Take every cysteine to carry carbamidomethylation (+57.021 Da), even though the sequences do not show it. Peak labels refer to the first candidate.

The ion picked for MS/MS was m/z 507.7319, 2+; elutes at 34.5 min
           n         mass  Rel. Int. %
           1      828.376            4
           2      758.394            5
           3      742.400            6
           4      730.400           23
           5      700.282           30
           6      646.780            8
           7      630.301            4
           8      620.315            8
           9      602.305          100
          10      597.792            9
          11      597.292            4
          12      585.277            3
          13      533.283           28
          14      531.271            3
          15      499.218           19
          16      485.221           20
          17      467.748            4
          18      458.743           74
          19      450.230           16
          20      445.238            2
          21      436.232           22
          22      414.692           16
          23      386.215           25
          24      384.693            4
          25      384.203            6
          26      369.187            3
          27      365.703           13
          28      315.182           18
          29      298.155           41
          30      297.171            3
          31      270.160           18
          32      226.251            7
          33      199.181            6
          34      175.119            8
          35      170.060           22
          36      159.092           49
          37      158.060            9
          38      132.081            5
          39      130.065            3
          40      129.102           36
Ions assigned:
- 159.092: immonium W
- 175.119: y1
- 297.171: b2-H2O
- 298.155: b2-NH3
- 315.182: b2
- 365.703: y6-H3PO4++
- 369.187: y3-NH3
- 384.203: b3-H3PO4
- 386.215: y3
- 414.692: y6++
- 458.743: parent-H3PO4++
- 499.218: parent-NH3++
- 531.271: b4-H3PO4
- 533.283: y4
- 602.305: y5-H3PO4
- 700.282: y5
- 730.400: y6-H3PO4
- 828.376: y6
Peptide candidates:
1) WKS[+79.9663]FPNR - 99%
Chemical formula: C44H64N13O13P
Monoisotopic mass: 1013.4484 Da
Mass error: +0.8 ppm
Neutral mass: 1013.449 Da
Order taken from the database: P5-N6

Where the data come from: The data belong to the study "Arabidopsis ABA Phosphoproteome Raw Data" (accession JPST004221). Organism(s): Arabidopsis thaliana. The sample: strain: Col-0; genotype: wild type; material: root; treatment: abscisic acid (ABA); dose: 50 µM; time: 0 min; extract: phosphopeptide enrichment (HAMMOC). The digest was prepared with trypsin. Instrument: Q Exactive, HCD.